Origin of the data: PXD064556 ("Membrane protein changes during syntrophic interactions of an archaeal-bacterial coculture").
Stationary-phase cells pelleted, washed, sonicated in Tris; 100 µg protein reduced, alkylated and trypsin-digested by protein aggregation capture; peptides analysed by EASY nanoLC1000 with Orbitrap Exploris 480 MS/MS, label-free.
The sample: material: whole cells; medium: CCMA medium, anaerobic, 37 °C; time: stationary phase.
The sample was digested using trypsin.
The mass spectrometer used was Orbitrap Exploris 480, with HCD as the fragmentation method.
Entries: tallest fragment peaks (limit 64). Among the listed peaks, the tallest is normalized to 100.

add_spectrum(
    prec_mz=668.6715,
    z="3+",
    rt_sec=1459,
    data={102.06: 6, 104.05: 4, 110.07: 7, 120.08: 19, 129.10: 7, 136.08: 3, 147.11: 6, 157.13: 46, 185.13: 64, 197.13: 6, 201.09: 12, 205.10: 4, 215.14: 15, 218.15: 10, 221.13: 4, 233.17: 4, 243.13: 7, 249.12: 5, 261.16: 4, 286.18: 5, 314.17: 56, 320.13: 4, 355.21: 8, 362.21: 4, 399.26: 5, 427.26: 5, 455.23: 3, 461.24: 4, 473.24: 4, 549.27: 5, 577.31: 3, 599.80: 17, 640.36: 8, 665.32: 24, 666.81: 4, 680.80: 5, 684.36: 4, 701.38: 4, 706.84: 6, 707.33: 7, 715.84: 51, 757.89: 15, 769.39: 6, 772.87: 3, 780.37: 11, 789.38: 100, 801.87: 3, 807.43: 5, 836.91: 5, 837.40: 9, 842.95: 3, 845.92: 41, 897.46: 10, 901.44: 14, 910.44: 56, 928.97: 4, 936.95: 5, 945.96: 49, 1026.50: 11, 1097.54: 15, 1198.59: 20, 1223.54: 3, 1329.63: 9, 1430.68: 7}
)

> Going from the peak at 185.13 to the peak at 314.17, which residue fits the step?
Here the gap is 129.04, a match for glutamate (E) with its residue mass of 129.04.

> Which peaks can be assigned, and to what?
147.11 [y1 +K], 218.15 [y2 +A], 355.21 [y3 +H], 640.36 [y5 +RE], 769.39 [y6 +E], 897.46 [y7 +Q], 1026.50 [y8 +E], 1097.54 [y9 +A], 549.27 [y9^2], 1198.59 [y10 +T], 599.80 [y10^2], 1329.63 [y11 +M], 665.32 [y11^2], 1430.68 [y12 +T], 715.84 [y12^2], 789.38 [y13^2 +F], 845.92 [y14^2 +I], 910.44 [y15^2 +E], 945.96 [y16^2 +A], 185.13 [b2 +IA], 314.17 [b3 +E], 427.26 [b4 +I], 129.10 [y1-H2O], 706.84 [y12-H2O^2], 707.33 [y12-NH3^2], 780.37 [y13-H2O^2], 836.91 [y14-H2O^2], 837.40 [y14-NH3^2], 901.44 [y15-H2O^2], 936.95 [y16-H2O^2], 157.13 [a2], 286.18 [a3], 399.26 [a4], 201.09 [AE internal], 215.14 [EI-CO internal], 221.13 [FT-CO internal], 233.17 [IF-CO internal], 243.13 [EI internal], 249.12 [FT internal], 261.16 [IF internal], 362.21 [IFT internal], 461.24 [AEIF internal], 102.06 [imm E], 104.05 [imm M], 110.07 [imm H], 120.08 [imm F]

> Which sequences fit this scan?
IAEIFTMTAEQEREHAK, confident

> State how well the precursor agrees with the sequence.
+7.2 ppm, based on a calculated m/z of 668.6667.

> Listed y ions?
y1, y2, y3, y5, y6, y7, y8, y9, y10, y11, y12, y13, y14, y15 and y16.